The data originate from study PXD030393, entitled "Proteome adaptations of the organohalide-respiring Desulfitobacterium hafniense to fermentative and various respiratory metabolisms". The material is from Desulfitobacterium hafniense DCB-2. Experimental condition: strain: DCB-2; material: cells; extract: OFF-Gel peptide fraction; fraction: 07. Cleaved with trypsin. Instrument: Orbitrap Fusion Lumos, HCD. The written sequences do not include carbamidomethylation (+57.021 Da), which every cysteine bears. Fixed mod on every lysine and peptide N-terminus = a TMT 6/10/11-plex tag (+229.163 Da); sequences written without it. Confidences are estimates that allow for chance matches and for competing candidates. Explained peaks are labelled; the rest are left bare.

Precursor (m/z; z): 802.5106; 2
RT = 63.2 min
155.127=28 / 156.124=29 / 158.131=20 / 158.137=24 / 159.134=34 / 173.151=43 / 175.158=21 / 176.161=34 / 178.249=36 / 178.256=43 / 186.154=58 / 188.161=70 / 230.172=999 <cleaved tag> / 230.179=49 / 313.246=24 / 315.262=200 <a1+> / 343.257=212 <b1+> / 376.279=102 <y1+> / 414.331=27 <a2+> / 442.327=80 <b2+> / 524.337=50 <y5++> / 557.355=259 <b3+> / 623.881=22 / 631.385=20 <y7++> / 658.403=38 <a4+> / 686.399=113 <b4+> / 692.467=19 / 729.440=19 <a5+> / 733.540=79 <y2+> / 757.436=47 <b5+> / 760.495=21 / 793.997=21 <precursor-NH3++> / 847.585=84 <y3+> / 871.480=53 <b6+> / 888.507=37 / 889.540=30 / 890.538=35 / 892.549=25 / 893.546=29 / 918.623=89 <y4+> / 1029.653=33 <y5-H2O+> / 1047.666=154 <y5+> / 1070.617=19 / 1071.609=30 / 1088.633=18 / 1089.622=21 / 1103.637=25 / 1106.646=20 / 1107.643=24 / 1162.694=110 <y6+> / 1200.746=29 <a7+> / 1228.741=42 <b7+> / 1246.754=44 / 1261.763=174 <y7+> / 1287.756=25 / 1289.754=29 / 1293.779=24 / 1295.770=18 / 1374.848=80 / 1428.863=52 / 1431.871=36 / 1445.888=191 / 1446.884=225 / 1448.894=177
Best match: IVDEANKK
Confidence: almost certain, 99%
Not ruled out: nothing close
Modified residues: only the fixed ones
Chemical formula: C63[13C]12H129N14[15N]3O20
Monoisotopic mass: 1602.9913 Da
Mass error: +9.5 ppm
Intensity explained: 63%
Cleavages seen: 7 of 7
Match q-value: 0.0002
Protein: ATP-dependent endonuclease of the OLD family-like protein (Dhaf_4449, B8FVQ2)
Position in protein: 468-475
Organism: Desulfitobacterium hafniense
Precursor neutral mass: 1603.007 Da